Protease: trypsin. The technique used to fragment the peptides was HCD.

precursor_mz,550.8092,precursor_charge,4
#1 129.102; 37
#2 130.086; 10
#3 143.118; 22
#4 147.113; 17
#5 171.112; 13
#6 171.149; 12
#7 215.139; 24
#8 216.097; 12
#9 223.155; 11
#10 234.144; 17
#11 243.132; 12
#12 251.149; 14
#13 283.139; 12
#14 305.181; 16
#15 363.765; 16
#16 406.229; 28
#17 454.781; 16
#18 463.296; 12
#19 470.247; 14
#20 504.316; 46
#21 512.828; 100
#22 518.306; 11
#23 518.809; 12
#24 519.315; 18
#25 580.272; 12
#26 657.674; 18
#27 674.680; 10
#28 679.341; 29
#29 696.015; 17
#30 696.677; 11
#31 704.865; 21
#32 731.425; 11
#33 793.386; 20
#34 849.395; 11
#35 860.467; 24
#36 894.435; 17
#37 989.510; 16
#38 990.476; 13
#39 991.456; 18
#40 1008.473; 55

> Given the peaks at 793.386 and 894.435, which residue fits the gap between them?
The match is threonine (T): gap 101.049, residue mass 101.048.

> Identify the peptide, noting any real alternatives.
{"KSVKVIVVGNPANTNC[Carbamidomethyl]LTASK": 0.99}

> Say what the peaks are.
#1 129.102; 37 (y1-H2O)
#2 130.086; 10 (y1-NH3)
#3 143.118; 22 (?)
#4 147.113; 17 (y1)
#5 171.112; 13 (?)
#6 171.149; 12 (?)
#7 215.139; 24 (int LT)
#8 216.097; 12 (int NT)
#9 223.155; 11 (?)
#10 234.144; 17 (y2)
#11 243.132; 12 (?)
#12 251.149; 14 (?)
#13 283.139; 12 (int NPA)
#14 305.181; 16 (y3)
#15 363.765; 16 (?)
#16 406.229; 28 (y4)
#17 454.781; 16 (?)
#18 463.296; 12 (?)
#19 470.247; 14 (?)
#20 504.316; 46 (b10-NH3++)
#21 512.828; 100 (b10++)
#22 518.306; 11 (?)
#23 518.809; 12 (?)
#24 519.315; 18 (y5)
#25 580.272; 12 (y11-NH3++)
#26 657.674; 18 (?)
#27 674.680; 10 (?)
#28 679.341; 29 (y6)
#29 696.015; 17 (?)
#30 696.677; 11 (?)
#31 704.865; 21 (?)
#32 731.425; 11 (?)
#33 793.386; 20 (y7)
#34 849.395; 11 (?)
#35 860.467; 24 (?)
#36 894.435; 17 (y8)
#37 989.510; 16 (?)
#38 990.476; 13 (?)
#39 991.456; 18 (y9-NH3)
#40 1008.473; 55 (y9)